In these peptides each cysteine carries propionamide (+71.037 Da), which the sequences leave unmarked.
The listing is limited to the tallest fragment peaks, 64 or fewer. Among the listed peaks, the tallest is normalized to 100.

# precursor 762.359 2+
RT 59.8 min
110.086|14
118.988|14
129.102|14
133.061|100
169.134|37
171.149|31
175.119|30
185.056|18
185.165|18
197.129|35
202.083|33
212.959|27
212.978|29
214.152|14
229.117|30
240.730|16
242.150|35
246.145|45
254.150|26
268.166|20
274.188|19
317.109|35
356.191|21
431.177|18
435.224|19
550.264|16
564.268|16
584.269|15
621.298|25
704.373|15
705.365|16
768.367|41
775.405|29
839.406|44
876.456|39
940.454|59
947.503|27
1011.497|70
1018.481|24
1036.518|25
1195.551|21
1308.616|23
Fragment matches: y1 at 175.119, y4 at 550.264, y5 at 621.298, y6 at 768.367, y7 at 839.406, y8 at 940.454, y9 at 1011.497, b2 at 202.083, b3 at 317.109, b6 at 584.269, y6-64 at 704.373, y7-64 at 775.405, y8-64 at 876.456, b2-17 at 185.056, int. PVA at 268.166
Proposed peptide: SNDPVATAFADM[Oxidation]LR
Confidence: very strong, 99%
Modifications: oxidation on M12
Formula: C64H102N18O23S
Calculated monoisotopic mass: 1522.7086 Da
Intensity explained: 41%
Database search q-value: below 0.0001
Source protein: Tropomodulin 3 (TMOD3, A0AAA9RRS3)
Protein positions: 239-252
Organism: Bos taurus
Precursor neutral mass: 1522.703 Da
Order taken from the database: S1-N2, P4-V5, D11-L13

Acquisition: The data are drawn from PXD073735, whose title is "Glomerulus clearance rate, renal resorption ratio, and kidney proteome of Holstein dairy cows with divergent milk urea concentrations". Sample origin: Bos taurus. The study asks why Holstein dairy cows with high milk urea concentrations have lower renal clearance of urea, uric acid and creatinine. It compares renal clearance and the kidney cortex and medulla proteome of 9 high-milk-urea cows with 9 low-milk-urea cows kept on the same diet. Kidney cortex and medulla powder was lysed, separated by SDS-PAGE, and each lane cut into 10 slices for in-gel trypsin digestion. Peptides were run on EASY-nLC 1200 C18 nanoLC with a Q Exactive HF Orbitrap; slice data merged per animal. Recorded for this sample: strain: German Holstein; material: kidney cortex and medulla; medium: total mixed ration, 15% crude protein. For digestion, trypsin was used. Instrument used: Q Exactive HF.